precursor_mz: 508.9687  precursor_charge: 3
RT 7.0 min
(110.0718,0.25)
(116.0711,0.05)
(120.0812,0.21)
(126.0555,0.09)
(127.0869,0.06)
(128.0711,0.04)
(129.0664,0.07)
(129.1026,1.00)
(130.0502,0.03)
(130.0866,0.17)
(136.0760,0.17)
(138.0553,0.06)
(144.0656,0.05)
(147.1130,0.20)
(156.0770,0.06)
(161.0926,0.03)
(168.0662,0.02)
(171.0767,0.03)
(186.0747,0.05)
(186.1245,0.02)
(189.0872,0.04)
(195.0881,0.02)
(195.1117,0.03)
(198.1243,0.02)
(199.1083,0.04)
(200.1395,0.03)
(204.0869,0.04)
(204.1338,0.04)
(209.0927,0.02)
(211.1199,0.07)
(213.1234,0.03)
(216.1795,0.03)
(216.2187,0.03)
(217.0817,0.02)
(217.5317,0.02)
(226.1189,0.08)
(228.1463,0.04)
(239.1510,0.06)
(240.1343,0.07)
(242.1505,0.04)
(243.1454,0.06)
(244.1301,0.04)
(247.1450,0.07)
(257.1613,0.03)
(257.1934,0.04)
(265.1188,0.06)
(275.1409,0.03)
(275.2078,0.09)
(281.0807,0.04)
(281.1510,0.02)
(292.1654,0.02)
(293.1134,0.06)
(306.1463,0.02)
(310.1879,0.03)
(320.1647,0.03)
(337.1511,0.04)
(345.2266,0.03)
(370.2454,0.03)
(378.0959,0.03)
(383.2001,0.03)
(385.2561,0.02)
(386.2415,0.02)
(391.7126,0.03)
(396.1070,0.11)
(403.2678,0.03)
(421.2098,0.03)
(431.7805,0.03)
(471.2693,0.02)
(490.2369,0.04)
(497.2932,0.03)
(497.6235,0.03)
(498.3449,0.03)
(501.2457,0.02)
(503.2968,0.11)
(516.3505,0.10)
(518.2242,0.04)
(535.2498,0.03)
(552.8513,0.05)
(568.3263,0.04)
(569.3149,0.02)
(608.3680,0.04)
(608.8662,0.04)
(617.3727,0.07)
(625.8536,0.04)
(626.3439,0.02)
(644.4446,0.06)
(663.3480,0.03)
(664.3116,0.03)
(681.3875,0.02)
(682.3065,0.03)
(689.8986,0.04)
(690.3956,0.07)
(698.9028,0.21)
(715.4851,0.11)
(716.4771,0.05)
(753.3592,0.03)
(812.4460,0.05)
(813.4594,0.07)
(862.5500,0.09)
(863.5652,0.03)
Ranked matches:
  KYENKFAKLQKK 0.99
PTMs: none
Calculated monoisotopic mass: 1523.8824 Da
Mass error: +1.2 ppm
Intensity explained: 52%
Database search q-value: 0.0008
Taxon: Hermetia illucens
Precursor neutral mass: 1523.884 Da
What each peak is: 147.1130: y1+ +K; 275.2078: y2+ +K; 403.2678: y3+ +Q; 516.3505: y4+ +L; 644.4446: y5+ +K; 715.4851: y6+ +A; 862.5500: y7+ +F; 431.7805: y7++; 552.8513: y9++ +NK; 617.3727: y10++ +E; 698.9028: y11++ +Y; 292.1654: b2+ +KY; 421.2098: b3+ +E; 535.2498: b4+ +N; 663.3480: b5+ +K; 625.8536: b10++; 689.8986: b11++ +K; 129.1026: y1-H2O+; 130.0866: y1-NH3+; 385.2561: y3-H2O+; 386.2415: y3-NH3+; 498.3449: y4-H2O+; 608.3680: y10-H2O++; 608.8662: y10-NH3++; 690.3956: y11-NH3++; 275.1409: b2-NH3+; 518.2242: b4-NH3+; 681.3875: b11-NH3++; 503.2968: parent-NH3+++; 370.2454: internal KLQ; 120.0812: F immonium; 136.0760: Y immonium

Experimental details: This one is from Hermetia illucens. Conditions of this sample: material: whole larvae; time: fifth-instar larvae, 24 h after challenge; treatment: untreated control; extract: 8 M urea lysate, ultrafiltration filtrate (peptides). These are peptides measured without any protease digest. How were the spectra acquired? On Q Exactive HF-X, using HCD.